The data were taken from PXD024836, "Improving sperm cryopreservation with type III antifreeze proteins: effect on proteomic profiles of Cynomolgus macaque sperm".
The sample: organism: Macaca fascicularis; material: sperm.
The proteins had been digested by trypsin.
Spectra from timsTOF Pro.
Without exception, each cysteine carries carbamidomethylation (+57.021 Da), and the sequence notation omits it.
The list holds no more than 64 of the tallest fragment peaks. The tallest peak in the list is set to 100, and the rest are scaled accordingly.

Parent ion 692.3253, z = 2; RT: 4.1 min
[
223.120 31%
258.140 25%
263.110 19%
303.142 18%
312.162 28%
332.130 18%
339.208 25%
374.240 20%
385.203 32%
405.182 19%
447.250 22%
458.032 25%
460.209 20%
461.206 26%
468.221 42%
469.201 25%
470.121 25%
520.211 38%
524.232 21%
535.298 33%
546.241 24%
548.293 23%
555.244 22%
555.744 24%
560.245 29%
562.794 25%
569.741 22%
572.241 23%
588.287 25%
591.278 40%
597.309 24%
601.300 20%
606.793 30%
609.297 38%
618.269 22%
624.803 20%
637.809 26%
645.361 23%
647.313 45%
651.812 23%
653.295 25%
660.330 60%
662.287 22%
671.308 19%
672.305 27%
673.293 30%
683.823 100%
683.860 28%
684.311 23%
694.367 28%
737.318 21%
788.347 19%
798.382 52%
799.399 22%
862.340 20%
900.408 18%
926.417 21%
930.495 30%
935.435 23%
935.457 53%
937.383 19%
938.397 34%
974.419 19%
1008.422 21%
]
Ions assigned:
447.250	y4
548.293	y5
798.382	y7
935.457	y8
468.221	y8^2
673.293	b6
937.383	b8
469.201	b8^2
1008.422	b9
555.244	b10^2
258.140	y2-NH3
332.130	b3-H2O
385.203	b4-CH4SO
546.241	b10-H2O^2
683.823	p-NH3^2
555.744	b10^2 13C
Sequences that fit:
1. M[+15.9949]TTVHSYTATQK (moderate, 70%)